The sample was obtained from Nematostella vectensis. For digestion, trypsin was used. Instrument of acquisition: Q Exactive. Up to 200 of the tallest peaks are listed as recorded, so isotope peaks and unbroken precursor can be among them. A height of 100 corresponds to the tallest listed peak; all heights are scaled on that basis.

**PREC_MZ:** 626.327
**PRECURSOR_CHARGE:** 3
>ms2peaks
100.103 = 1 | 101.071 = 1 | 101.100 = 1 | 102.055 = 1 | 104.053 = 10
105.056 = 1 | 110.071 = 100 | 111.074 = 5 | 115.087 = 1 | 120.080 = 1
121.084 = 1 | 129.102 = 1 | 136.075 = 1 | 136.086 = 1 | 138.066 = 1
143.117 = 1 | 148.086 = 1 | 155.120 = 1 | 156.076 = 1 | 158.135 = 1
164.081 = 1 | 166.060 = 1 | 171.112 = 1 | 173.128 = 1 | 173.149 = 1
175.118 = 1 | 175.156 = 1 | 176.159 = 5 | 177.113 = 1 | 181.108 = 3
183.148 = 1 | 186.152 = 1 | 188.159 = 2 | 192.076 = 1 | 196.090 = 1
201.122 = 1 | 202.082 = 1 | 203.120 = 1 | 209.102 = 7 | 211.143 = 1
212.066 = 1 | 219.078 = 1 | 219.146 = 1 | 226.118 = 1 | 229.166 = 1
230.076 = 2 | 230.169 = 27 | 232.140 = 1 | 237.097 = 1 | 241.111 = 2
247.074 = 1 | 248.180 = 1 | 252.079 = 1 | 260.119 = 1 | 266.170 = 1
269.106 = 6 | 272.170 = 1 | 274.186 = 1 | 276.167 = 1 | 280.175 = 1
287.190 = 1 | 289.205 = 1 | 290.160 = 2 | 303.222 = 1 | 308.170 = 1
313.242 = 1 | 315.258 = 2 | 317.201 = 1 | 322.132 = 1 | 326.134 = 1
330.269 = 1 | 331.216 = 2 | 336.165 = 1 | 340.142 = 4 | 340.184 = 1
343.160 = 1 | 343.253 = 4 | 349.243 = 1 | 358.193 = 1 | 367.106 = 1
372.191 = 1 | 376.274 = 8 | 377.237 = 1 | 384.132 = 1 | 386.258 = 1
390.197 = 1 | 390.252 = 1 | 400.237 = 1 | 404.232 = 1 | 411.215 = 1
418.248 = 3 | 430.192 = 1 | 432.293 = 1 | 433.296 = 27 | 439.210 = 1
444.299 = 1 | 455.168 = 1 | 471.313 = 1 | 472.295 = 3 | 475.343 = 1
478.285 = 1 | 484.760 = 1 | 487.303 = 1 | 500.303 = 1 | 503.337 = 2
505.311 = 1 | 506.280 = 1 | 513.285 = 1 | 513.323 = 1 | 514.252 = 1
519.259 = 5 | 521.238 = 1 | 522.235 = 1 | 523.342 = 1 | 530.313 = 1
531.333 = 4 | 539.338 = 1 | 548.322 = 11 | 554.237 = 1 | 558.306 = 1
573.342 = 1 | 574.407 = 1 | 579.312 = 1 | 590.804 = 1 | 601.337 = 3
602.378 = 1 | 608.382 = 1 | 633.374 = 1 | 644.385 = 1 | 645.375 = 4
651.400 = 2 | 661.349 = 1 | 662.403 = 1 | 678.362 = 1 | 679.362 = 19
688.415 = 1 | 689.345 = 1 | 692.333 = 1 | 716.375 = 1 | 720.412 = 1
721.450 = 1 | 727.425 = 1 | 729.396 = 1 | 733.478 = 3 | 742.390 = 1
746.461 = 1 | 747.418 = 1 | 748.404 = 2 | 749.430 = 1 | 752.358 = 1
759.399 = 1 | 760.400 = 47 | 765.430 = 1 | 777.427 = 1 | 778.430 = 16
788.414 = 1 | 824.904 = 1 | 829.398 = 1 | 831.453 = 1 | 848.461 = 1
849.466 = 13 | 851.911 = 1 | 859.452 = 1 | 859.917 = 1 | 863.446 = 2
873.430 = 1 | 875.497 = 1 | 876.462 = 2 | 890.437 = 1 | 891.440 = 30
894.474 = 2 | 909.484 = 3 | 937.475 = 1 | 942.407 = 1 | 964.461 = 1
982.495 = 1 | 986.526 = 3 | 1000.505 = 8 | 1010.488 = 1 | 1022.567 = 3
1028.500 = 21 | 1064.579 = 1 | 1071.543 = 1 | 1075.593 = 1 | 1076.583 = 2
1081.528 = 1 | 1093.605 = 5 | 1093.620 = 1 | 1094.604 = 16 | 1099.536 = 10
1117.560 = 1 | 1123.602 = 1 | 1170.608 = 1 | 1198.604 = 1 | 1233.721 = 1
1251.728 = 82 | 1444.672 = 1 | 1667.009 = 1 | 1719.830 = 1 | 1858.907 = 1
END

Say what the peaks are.
| m/z | ion |
|---|---|
| 104.053 | immonium M |
| 105.056 | immonium M iso1 |
| 110.071 | immonium H |
| 111.074 | immonium H iso1 |
| 143.117 | internal AV-28 |
| 171.112 | internal AV |
| 173.128 | internal SI-28 |
| 181.108 | internal HA-28 |
| 201.122 | internal SI |
| 202.082 | internal ND-28 |
| 209.102 | internal HA |
| 219.078 | internal DM-28 |
| 230.076 | internal ND |
| 230.169 | whole tag |
| 241.111 | internal MH-28 |
| 247.074 | internal DM |
| 269.106 | internal MH |
| 303.222 | a1 |
| 308.170 | internal HAV |
| 331.216 | b1 |
| 340.142 | internal MHA |
| 340.184 | y4^2 |
| 343.160 | internal IND |
| 376.274 | y1 |
| 384.132 | internal DMH |
| 390.252 | a2 |
| 400.237 | b2-18 |
| 418.248 | b2 |
| 430.192 | internal SIND |
| 433.296 | y2 |
| 439.210 | internal MHAV |
| 455.168 | internal DMHA |
| 484.760 | y7-18^2 |
| 503.337 | a3 |
| 513.323 | b3-18 |
| 530.313 | y3-18 |
| 531.333 | b3 |
| 548.322 | y3 |
| 590.804 | b9-18^2 |
| 645.375 | b4 |
| 661.349 | y4-18 |
| 679.362 | y4 |
| 742.390 | b5-18 |
| 760.400 | b5 |
| 778.430 | y5 |
| 831.453 | y6-18 |
| 849.466 | y6 |
| 863.446 | a6 |
| 873.430 | b6-18 |
| 891.440 | b6 |
| 986.526 | y7 |
| 1000.505 | a7 |
| 1010.488 | b7-18 |
| 1028.500 | b7 |
| 1071.543 | a8 |
| 1081.528 | b8-18 |
| 1099.536 | b8 |
| 1117.560 | y8 |
| 1170.608 | a9 |
| 1198.604 | b9 |
| 1444.672 | b11 |

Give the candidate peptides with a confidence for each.
* (+229.16)-TSINDMHAVMDGK(+229.16) (prob. 99%)

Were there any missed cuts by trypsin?
No site was missed.

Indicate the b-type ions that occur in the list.
b1, b2, b3, b4, b5, b6, b7, b8, b9 and b11.

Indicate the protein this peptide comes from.
Choline/carnitine acyltransferase domain-containing protein (NEMVEDRAFT_v1g167183, A7S6T0), residues 653 to 665; number of other genes with the same peptide: 1.

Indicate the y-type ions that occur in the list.
y1, y2, y3, y4, y5, y6, y7 and y8.